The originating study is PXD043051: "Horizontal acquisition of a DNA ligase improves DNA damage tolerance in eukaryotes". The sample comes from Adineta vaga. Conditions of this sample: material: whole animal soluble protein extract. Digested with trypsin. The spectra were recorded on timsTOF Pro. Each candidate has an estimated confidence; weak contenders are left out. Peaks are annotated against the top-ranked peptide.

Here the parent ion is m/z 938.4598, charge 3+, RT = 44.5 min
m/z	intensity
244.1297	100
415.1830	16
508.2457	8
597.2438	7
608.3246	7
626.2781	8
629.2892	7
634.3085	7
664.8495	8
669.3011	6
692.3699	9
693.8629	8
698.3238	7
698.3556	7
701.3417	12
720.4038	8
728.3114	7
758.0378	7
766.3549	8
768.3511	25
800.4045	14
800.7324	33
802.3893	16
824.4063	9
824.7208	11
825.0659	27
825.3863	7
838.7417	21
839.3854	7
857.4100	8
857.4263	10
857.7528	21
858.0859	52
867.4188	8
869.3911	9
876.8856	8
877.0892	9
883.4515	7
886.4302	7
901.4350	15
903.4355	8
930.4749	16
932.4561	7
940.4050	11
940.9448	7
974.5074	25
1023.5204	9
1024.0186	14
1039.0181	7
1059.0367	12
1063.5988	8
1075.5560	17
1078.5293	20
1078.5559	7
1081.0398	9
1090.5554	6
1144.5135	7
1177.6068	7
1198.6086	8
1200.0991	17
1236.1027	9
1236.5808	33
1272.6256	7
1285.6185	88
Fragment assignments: 244.1297 [y2 +PQ], 608.3246 [y6], 664.8495 [y12++], 1023.5204 [y19++], 1059.0367 [y20++ +A], 1200.0991 [y23++ +PNA], 838.7417 [y24+++ +D], 877.0892 [y25+++ +D], 415.1830 [b4], 626.2781 [b6 +PN], 768.3511 [b8 +AA], 839.3854 [b9 +A], 1039.0181 [b20++], 1236.1027 [b24++], 1285.6185 [b25++ +V], 932.4561 [parent-H2O+++], 1024.0186 [y19++ iso1]
Matches:
#1 LADDPNAAAHVTHDGHEVLLEHGAVPQ	0.90
Mods: none
Chemical formula: C121H185N37O41
Calculated mass: 2812.3529 Da
Precursor mass error: +1.7 ppm
Bonds covered: 12 of 26
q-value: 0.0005
Residues the ladder does not order: L1-A2, P5-N6, H10-G15, H16-L20, H22-A24, P26-Q27